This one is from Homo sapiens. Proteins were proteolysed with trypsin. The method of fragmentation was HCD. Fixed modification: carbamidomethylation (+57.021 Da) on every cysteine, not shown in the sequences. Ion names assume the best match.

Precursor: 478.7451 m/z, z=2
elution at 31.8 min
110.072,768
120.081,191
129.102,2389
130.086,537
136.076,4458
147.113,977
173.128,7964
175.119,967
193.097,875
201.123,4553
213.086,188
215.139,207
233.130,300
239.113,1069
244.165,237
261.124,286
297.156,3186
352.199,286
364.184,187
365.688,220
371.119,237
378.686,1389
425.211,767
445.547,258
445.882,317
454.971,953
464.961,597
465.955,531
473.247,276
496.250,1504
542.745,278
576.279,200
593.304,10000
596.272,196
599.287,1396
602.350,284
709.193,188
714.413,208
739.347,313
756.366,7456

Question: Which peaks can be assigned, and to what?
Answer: Imm-Y at 136.08, a2 at 173.13, y1 at 175.12, b2 at 201.12, internal YP-28 at 233.13, internal YP at 261.12, y5^2 at 297.16, b3 at 364.18, y6^2 at 378.69, y3 at 425.21, y4 at 496.25, y5-17 at 576.28, y5 at 593.30, y6-17 at 739.35, y6 at 756.37

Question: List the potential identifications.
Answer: TVYPASYR (0.99)

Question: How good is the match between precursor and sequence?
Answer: Calculated m/z 478.7454 implies an error of -0.7 ppm.